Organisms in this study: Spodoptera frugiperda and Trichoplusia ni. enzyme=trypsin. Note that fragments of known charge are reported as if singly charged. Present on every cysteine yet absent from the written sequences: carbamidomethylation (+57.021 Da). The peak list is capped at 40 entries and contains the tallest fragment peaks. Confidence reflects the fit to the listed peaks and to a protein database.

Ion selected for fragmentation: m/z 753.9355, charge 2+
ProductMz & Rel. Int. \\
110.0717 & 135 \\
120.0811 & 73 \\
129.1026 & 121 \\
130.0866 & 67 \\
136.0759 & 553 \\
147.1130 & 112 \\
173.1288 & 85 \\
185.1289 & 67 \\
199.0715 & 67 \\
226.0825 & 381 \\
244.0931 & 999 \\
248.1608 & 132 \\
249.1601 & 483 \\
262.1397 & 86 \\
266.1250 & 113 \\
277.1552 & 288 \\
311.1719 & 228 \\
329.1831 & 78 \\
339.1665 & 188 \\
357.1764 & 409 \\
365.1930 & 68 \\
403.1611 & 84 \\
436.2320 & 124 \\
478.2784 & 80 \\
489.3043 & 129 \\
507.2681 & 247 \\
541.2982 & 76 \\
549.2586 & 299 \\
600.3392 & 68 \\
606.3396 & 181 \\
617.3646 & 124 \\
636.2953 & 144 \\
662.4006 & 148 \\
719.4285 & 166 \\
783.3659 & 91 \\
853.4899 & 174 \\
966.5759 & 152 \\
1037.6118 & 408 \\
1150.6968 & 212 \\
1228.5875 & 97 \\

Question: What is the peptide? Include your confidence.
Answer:
- ENIIALVHQLQTK | 99%

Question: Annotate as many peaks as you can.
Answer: 147.1130 y1, 248.1608 y2, 489.3043 y4, 617.3646 y5, 853.4899 y7, 966.5759 y8, 1037.6118 y9, 1150.6968 y10, 244.0931 b2, 357.1764 b3, 541.2982 b5, 129.1026 y1-H2O, 130.0866 y1-NH3, 600.3392 y5-NH3, 226.0825 b2-H2O, 339.1665 b3-H2O, 329.1831 a3, 185.1289 int IA, 266.1250 int HQ, 365.1930 int VHQ, 478.2784 int LVHQ, 507.2681 int HQLQ, 110.0717 H immonium

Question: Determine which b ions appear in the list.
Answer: b2, b3 and b5.

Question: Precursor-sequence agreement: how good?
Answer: m/z (calc) = 753.9356; error = -0.1 ppm.